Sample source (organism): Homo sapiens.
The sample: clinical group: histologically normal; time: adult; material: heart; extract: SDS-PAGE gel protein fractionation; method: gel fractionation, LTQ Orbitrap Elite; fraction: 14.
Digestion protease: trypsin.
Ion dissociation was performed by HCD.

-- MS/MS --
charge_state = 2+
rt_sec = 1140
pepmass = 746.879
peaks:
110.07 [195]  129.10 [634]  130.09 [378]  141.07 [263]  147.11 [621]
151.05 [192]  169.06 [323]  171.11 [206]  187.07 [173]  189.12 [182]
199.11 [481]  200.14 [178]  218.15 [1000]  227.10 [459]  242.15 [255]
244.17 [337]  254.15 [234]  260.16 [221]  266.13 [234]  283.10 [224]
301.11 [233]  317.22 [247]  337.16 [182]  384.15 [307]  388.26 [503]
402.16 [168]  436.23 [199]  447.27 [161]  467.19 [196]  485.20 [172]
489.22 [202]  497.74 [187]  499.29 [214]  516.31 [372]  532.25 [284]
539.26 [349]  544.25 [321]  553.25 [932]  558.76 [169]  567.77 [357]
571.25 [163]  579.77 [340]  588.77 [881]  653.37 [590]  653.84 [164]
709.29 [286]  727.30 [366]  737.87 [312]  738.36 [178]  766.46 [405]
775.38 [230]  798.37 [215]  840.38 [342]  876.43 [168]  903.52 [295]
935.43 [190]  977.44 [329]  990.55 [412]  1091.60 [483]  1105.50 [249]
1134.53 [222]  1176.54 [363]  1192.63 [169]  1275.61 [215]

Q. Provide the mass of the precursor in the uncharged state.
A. 1491.743 Da. Working: subtract the proton mass 1.00728 from the m/z, then multiply by 2.

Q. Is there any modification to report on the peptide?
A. Yes, namely acetylation on the N-terminus.

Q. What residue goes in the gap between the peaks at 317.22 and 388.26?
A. The spacing comes out at 71.04. That corresponds to alanine (A), residue mass 71.04.

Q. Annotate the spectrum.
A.
y1	147.11
y2	218.15
y3	317.22
y4	388.26
y5	516.31
y6	653.37
y7	766.46
y8	903.52
y9	990.55
y10	1091.60
y12(2+)	653.84
b2	187.07
b3	301.11
b4	402.16
b7	727.30
b8	840.38
b9	977.44
b9(2+)	489.22
b10	1105.50
b10(2+)	553.25
b11	1176.54
b11(2+)	588.77
b12	1275.61
y1-H2O	129.10
y1-NH3	130.09
y2-H2O	200.14
y5-NH3	499.29
b2-H2O	169.06
b3-H2O	283.10
b4-H2O	384.15
b5-H2O	485.20
b7-H2O	709.29
b10-H2O(2+)	544.25
b11-H2O(2+)	579.77
p-H2O(2+)	737.87
p-NH3(2+)	738.36
internal-AV	171.11
internal-AVA	242.15
internal-HQ	266.13
internal-HQA	337.16
internal-HQAV	436.23
imm. H	110.07

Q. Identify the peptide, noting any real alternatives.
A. (ac)-GSNTTSHLHQAVAK, probability 0.99